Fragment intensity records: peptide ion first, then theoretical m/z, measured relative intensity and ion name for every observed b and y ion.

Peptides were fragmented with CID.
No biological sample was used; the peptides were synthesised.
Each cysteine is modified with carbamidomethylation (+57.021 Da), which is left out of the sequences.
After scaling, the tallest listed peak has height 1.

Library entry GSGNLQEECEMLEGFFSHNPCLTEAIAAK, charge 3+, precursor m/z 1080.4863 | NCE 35
316.125;0.01(b4)  402.271;0.01(y4)  429.209;0.02(b5)  473.308;0.02(y5)  537.287;0.03(y10²⁺)
557.268;0.04(b6)  594.308;0.01(y11²⁺)  602.351;0.03(y6)  662.838;0.02(y12²⁺)  686.310;0.02(b7)
703.398;0.06(y7)  706.354;0.05(y13²⁺)  779.888;0.06(y14²⁺)  815.353;0.01(b8)  816.483;0.03(y8)
853.422;0.08(y15²⁺)  881.933;0.35(y16²⁺)  946.454;0.08(y17²⁺)  975.384;0.08(b9)  976.513;0.02(y9)
1002.996;0.17(y18²⁺)  1026.925;0.08(b18²⁺)  1068.516;0.08(y19²⁺)  1073.566;0.08(y10)  1104.426;0.03(b10)
1133.038;0.09(y20²⁺)  1187.609;0.08(y11)  1213.053;0.19(y21²⁺)  1235.467;0.03(b11)  1269.030;0.10(b22²⁺)
1277.574;0.42(y22²⁺)  1319.554;0.03(b23²⁺)  1324.668;0.03(y12)  1342.095;1.00(y23²⁺)  1348.551;0.04(b12)
1406.125;0.59(y24²⁺)  1411.700;0.08(y13)  1419.594;0.04(b25²⁺)  1462.667;0.24(y25²⁺)  1476.136;0.02(b26²⁺)
1477.593;0.03(b13)  1511.654;0.02(b27²⁺)  1519.688;0.03(y26²⁺)  1534.615;0.04(b14)  1558.768;0.03(y14)
1591.715;0.01(y28²⁺)  1681.683;0.02(b15)  1705.837;0.01(y15)  1762.858;0.03(y16)  1828.752;0.02(b16)
1891.901;0.01(y17)  1915.784;0.01(b17)

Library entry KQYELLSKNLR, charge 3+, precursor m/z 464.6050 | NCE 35
129.084;0.01(b2²⁺)  175.119;0.02(y1)  201.627;0.01(y3²⁺)  257.161;0.02(b2)  265.674;0.02(y4²⁺)
275.137;0.01(b4²⁺)  288.203;0.02(y2)  309.190;0.13(y5²⁺)  331.679;0.01(b5²⁺)  365.732;0.07(y6²⁺)
388.221;0.01(b6²⁺)  402.246;0.21(y3)  420.224;0.01(b3)  422.274;0.39(y7²⁺)  431.737;0.01(b7²⁺)
486.795;0.05(y8²⁺)  530.341;0.08(y4)  549.267;0.07(b4)  552.806;0.01(b9²⁺)  568.327;0.40(y9²⁺)
617.373;0.32(y5)  632.356;1.00(y10²⁺)  662.351;0.13(b5)  730.457;0.06(y6)  775.435;0.04(b6)
843.541;0.02(y7)  862.467;0.02(b7)  972.584;0.01(y8)  990.562;0.01(b8)

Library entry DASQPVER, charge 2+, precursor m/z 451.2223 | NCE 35
175.119;0.08(y1)  187.071;0.19(b2)  274.103;0.14(b3)  304.162;0.19(y2)  314.674;0.03(y5²⁺)
358.190;0.62(y6²⁺)  393.709;0.05(y7²⁺)  402.162;0.33(b4)  403.230;0.09(y3)  499.215;0.02(b5)
500.283;1.00(y4)  598.283;0.07(b6)  628.341;0.22(y5)  715.373;0.31(y6)  727.326;0.02(b7)
786.410;0.01(y7)

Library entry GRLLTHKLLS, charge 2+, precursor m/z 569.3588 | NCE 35
214.130;0.01(b2)  219.134;0.02(y2)  271.176;0.01(b5²⁺)  299.190;0.01(y5²⁺)  327.214;0.01(b3)
332.218;0.01(y3)  339.706;0.01(b6²⁺)  349.713;0.01(y6²⁺)  403.753;0.20(b7²⁺)  406.255;0.06(y7²⁺)
440.298;0.02(b4)  460.295;0.35(b8²⁺)  460.313;0.35(y4)  516.837;0.98(b9²⁺)  540.848;1.00(y9²⁺)
541.346;0.87(b5)  597.372;0.01(y5)  678.405;0.08(b6)  698.420;0.01(y6)  806.500;0.05(b7)
811.504;0.01(y7)  919.584;0.02(b8)  924.588;0.01(y8)  1032.668;0.01(b9)  1080.689;0.01(y9)

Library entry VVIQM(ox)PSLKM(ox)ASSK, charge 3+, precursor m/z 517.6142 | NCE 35
147.113;0.01(y1)  161.092;0.01(y3²⁺)  196.611;0.01(y4²⁺)  199.144;0.08(b2)  234.145;0.01(y2)
270.128;0.01(y5²⁺)  312.228;0.01(b3)  334.176;0.01(y6²⁺)  390.718;0.01(y7²⁺)  392.214;0.01(y4)
434.234;0.01(y8²⁺)  440.287;0.01(b4)  482.760;0.02(y9²⁺)  539.249;0.01(y5)  556.278;0.04(y10²⁺)
587.322;0.01(b5)  620.307;0.12(y11²⁺)  659.349;0.01(b12²⁺)  667.344;0.01(y6)  676.849;1.00(y12²⁺)
684.375;0.01(b6)  726.383;0.06(y13²⁺)  780.428;0.01(y7)  867.460;0.01(y8)  884.491;0.01(b8)
964.513;0.01(y9)  1111.549;0.01(y10)  1230.658;0.01(b11)